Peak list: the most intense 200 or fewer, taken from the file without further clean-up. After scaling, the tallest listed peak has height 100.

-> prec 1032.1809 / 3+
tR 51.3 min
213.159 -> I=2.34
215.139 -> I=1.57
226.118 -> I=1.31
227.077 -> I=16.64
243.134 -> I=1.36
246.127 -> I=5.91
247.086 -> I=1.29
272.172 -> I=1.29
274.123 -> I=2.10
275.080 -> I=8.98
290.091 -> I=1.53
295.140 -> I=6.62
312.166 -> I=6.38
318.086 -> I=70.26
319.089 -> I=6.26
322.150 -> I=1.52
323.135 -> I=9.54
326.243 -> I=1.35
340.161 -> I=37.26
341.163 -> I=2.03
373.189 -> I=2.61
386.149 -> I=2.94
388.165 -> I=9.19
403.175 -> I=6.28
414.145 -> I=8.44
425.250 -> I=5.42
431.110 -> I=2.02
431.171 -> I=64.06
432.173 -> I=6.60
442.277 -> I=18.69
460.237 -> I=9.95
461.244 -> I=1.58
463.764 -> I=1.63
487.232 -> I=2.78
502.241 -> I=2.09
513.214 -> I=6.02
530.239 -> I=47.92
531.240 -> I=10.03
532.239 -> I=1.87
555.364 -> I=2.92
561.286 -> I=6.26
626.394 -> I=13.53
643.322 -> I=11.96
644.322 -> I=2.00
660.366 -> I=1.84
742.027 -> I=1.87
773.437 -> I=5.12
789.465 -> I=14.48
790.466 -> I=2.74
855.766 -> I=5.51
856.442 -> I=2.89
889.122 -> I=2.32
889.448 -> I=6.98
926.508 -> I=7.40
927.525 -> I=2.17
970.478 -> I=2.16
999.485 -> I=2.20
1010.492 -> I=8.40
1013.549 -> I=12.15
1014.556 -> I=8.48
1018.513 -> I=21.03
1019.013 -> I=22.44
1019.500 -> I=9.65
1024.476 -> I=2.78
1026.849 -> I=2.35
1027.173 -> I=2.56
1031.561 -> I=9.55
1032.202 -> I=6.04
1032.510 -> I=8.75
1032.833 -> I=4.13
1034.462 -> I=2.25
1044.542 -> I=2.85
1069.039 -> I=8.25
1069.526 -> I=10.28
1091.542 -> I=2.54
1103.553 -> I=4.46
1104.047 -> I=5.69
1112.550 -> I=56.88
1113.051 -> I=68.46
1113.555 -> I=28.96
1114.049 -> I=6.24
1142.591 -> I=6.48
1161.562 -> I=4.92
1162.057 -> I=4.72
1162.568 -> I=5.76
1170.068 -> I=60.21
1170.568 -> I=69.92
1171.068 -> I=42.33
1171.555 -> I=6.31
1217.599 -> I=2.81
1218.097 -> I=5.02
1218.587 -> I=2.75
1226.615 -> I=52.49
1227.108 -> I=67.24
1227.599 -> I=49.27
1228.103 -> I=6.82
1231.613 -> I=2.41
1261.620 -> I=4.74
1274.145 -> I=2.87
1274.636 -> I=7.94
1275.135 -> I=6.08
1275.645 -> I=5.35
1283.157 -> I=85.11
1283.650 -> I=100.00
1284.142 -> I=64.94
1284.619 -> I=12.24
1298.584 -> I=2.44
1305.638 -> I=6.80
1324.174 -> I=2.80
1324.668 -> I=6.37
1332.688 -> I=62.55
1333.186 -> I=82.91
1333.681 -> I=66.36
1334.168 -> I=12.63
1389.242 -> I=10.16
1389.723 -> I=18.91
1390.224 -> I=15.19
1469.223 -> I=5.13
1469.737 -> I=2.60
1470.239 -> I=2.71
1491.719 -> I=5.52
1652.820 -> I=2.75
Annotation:
y4 442.277
y5 +L 555.364
y6 +A 626.394
y7 +Y 789.465
y8 +H 926.508
y8^2 463.764
y9 +S 1013.549
y10 +E 1142.591
y11 +Y 1305.638
y12 +W 1491.719
y16^2 1018.513
y17^2 +T 1069.039
y18^2 +S 1112.550
y19^2 +D 1170.068
y20^2 +I 1226.615
y21^2 +L 1283.157
y22^2 +V 1332.688
y23^2 +I 1389.242
y24^2 +C[Carbamidomethyl] 1469.223
b2 +[Carbamyl]-NC[Carbamidomethyl] 318.086
b3 +I 431.171
b4 +V 530.239
b5 +L 643.322
y4-NH3 425.250
y18-H2O^2 1103.553
y19-NH3^2 1161.562
y20-H2O^2 1217.599
y20-NH3^2 1218.097
y21-H2O^2 1274.145
y21-NH3^2 1274.636
y22-NH3^2 1324.174
b3-NH3 414.145
b4-NH3 513.214
a2 290.091
a3 403.175
a4 502.241
int. IV 213.159
int. C[Carbamidomethyl]I-CO 246.127
int. C[Carbamidomethyl]I 274.123
int. IVL 326.243
int. C[Carbamidomethyl]IV 373.189
b2 isotope 319.089
b3 isotope 432.173
b4 isotope 531.240
b4 2nd isotope 532.239
b5 isotope 644.322
y7 isotope 790.466
y9 isotope 1014.556
y16^2 isotope 1019.013
y18-H2O^2 isotope 1104.047
y18^2 isotope 1113.051
y18^2 2nd isotope 1113.555
y18^2 3rd isotope 1114.049
y19-NH3^2 isotope 1162.057
y19-NH3^2 2nd isotope 1162.568
y19^2 isotope 1170.568
y19^2 2nd isotope 1171.068
y20^2 isotope 1227.108
y20^2 2nd isotope 1227.599
y20^2 3rd isotope 1228.103
y21-NH3^2 isotope 1275.135
y21-NH3^2 2nd isotope 1275.645
y21^2 isotope 1283.650
y21^2 2nd isotope 1284.142
y22-NH3^2 isotope 1324.668
y22^2 isotope 1333.186
y22^2 2nd isotope 1333.681
y24^2 isotope 1469.737
y24^2 2nd isotope 1470.239
Proposed peptide: [Carbamyl]-NC[Carbamidomethyl]IVLIDSTPYRQWYESHYALPLGR
Match probability: 85%
Runners-up: other (prob. 15%)
Modified residues: carbamylation on the N-terminus and carbamidomethylation on C2
Calculated monoisotopic mass: 3093.5131 Da
Error: +2.5 ppm
Matched intensity: 82%
Bonds covered: 18 of 24
Protein: Small ribosomal subunit protein eS8 (Rps8, P62242)
Location: 99-123
Order not shown by the fragments: P10-Q13, P22-R25

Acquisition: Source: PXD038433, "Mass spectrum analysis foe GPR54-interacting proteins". Sampled organism(s): Mus musculus. Sample conditions: strain: RAW264.7; material: macrophage cell line whole-cell lysate; time: 20 minutes; extract: anti-Gpr54 immunoprecipitation, on-bead tryptic digest. Protein digestion was performed with trypsin. The spectra come from Q Exactive, and fragmentation was by HCD.